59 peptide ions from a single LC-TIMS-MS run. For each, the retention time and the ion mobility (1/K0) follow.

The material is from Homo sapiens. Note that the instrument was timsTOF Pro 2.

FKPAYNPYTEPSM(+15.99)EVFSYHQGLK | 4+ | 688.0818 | 65.7 min | 0.969
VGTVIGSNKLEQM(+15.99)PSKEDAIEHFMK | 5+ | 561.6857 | 60.0 min | 0.893
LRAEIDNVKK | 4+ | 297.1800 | 27.9 min | 0.697
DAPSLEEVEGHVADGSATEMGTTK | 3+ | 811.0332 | 67.4 min | 1.058
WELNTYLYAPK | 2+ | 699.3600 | 77.2 min | 1.052
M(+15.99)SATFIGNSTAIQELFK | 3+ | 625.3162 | 89.4 min | 0.912
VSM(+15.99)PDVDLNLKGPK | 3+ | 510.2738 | 54.9 min | 0.858
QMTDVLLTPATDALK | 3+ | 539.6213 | 80.2 min | 0.885
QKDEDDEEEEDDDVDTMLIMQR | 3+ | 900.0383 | 69.6 min | 0.982
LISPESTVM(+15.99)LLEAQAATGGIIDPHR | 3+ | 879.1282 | 95.9 min | 1.112
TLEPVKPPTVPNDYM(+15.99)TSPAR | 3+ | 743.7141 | 59.0 min | 0.937
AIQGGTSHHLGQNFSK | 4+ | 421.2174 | 28.7 min | 0.786
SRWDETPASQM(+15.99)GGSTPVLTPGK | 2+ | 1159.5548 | 54.8 min | 1.294
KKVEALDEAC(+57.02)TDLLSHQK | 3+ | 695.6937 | 49.8 min | 0.968
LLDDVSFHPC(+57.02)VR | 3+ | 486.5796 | 62.3 min | 0.852
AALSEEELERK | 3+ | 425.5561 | 36.9 min | 0.765
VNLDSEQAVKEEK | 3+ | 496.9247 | 35.3 min | 0.861
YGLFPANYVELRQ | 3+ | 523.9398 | 81.0 min | 0.818
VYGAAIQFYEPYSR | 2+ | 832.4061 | 72.9 min | 1.089
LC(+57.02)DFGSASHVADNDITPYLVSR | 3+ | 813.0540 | 75.0 min | 0.967
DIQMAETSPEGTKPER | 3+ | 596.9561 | 41.0 min | 0.893
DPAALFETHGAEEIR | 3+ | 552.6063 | 63.6 min | 0.857
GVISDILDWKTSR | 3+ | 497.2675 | 78.8 min | 0.838
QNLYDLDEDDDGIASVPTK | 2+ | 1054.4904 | 72.2 min | 1.233
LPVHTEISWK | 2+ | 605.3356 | 55.3 min | 0.946
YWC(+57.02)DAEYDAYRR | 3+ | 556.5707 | 51.1 min | 0.882
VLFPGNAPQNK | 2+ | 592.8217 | 47.6 min | 0.945
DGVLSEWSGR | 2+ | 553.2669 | 61.7 min | 0.893
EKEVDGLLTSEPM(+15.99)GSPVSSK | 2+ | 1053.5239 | 56.5 min | 1.222
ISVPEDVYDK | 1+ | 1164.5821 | 56.0 min | 1.422
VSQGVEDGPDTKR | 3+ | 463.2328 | 29.5 min | 0.797
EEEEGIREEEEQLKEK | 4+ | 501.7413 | 41.8 min | 0.831
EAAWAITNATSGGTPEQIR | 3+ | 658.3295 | 65.7 min | 0.948
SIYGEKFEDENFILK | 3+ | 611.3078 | 71.6 min | 0.871
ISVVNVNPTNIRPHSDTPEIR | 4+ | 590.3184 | 60.6 min | 0.945
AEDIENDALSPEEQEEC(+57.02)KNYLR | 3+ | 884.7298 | 60.5 min | 0.998
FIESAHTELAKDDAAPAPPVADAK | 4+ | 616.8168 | 54.9 min | 0.993
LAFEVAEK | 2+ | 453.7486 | 52.9 min | 0.816
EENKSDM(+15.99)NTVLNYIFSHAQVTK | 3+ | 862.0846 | 80.4 min | 1.083
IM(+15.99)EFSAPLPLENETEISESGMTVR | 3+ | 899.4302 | 87.3 min | 1.083
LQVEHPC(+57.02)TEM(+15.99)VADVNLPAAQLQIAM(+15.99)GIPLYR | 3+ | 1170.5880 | 90.1 min | 1.163
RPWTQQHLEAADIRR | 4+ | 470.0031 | 38.3 min | 0.817
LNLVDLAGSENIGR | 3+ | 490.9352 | 76.8 min | 0.856
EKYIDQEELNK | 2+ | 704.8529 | 37.5 min | 1.008
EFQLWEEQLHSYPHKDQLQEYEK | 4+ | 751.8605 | 67.0 min | 0.986
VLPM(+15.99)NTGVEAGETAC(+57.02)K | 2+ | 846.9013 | 43.4 min | 1.098
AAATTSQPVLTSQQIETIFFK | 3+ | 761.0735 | 92.9 min | 0.985
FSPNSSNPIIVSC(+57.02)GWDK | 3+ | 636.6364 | 71.2 min | 0.919
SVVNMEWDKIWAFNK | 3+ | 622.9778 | 86.8 min | 0.891
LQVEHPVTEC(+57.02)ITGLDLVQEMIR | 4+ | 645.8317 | 93.9 min | 0.950
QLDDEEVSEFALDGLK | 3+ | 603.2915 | 82.8 min | 0.926
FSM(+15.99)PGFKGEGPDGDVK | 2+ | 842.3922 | 45.6 min | 1.082
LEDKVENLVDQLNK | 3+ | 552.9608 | 65.9 min | 0.861
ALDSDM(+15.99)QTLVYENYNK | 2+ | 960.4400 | 58.2 min | 1.152
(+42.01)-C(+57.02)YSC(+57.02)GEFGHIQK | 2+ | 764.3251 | 52.6 min | 1.107
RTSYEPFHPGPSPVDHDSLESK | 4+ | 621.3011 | 48.1 min | 0.953
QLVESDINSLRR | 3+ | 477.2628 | 50.1 min | 0.796
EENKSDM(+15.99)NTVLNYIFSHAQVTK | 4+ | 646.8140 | 80.4 min | 0.924
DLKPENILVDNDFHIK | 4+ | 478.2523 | 74.7 min | 0.825